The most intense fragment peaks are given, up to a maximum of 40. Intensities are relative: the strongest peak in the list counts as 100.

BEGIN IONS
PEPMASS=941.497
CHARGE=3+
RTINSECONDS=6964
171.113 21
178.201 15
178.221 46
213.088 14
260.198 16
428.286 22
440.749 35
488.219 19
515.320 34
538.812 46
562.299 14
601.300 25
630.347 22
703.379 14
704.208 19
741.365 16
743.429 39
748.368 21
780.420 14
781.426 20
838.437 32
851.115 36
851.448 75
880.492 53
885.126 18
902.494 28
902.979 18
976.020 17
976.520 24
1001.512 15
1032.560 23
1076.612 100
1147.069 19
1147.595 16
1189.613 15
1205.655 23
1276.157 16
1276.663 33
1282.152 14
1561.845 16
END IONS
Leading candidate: LGTPDFQLFKN(+0.98)GVAQEPVHLDSPAIK
Probability: 75%
Could also be: LGTPDFQLFKNGVAQ(+0.98)EPVHLDSPAIK, probability 20%
Positional isomers that this scan does not fully resolve.
Assigned peaks (best match):
mz,ion
171.113,b2
213.088,int PD
260.198,y2
428.286,y4
440.749,y8++
488.219,int PDFQ
515.320,y5
538.812,y10++
562.299,int PVHLD
601.300,int PDFQL
630.347,y6
741.365,b7-H2O
743.429,y7
748.368,int PDFQLF
838.437,y16++
851.115,y23+++
851.448,y23+++ M+1
880.492,y8
976.020,y18++
976.520,y18++ M+1
1001.512,b9-H2O
1032.560,y19++
1076.612,y10
1205.655,y11
1276.157,y23++
1276.663,y23++ M+1
1282.152,b24++

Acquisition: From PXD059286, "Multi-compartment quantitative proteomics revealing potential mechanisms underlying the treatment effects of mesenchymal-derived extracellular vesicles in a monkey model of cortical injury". Organism: Macaca mulatta. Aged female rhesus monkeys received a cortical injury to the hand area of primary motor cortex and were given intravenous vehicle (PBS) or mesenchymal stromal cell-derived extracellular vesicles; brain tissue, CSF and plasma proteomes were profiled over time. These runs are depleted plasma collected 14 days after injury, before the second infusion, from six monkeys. The sample: material: depleted plasma; health: cortical injury of primary motor cortex; time: 14 days after injury (before second infusion). The protein sample was treated with trypsin for digestion. Data were collected with HCD fragmentation on Orbitrap Fusion Lumos.